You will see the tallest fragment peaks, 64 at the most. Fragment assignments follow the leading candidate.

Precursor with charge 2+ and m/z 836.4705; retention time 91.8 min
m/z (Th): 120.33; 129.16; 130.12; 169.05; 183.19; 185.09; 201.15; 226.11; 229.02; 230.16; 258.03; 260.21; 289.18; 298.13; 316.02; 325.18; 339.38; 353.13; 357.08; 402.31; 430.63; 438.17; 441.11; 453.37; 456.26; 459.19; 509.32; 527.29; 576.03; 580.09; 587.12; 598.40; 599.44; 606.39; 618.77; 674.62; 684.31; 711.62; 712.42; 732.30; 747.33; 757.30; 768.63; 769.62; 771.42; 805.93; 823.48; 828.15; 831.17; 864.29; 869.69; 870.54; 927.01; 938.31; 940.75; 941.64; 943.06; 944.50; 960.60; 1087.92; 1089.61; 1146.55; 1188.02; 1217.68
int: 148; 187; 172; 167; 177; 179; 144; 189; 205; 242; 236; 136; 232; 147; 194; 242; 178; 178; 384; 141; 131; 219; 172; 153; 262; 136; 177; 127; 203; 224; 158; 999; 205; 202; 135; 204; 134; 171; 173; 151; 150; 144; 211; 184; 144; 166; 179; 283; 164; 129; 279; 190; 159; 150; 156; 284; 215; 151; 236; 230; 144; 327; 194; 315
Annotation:
129.16	b2 or y1-H2O
230.16	a3
258.03	b3
260.21	y2
357.08	b4
438.17	b5-H2O
456.26	b5
598.40	y5
599.44	y5 13C
711.62	y6
732.30	b7
768.63	y7
869.69	y8
870.54	y8 13C
940.75	y9
Suggested sequence: GAEVVEFATGIPQLLK, almost certain
Modified residues: none
Error: +1.3 ppm
Intensity explained: 31%
Bond coverage: 9 of 15
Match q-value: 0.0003

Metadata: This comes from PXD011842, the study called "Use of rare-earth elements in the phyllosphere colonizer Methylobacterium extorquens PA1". Sample species: Methylorubrum extorquens PA1. Recorded for this sample: strain: PA1; material: bacterial cells. The proteins were cleaved with trypsin. Fragmentation was carried out by HCD, with Orbitrap Fusion as the instrument. MS2 resolution: low (0.5 m/z tolerance).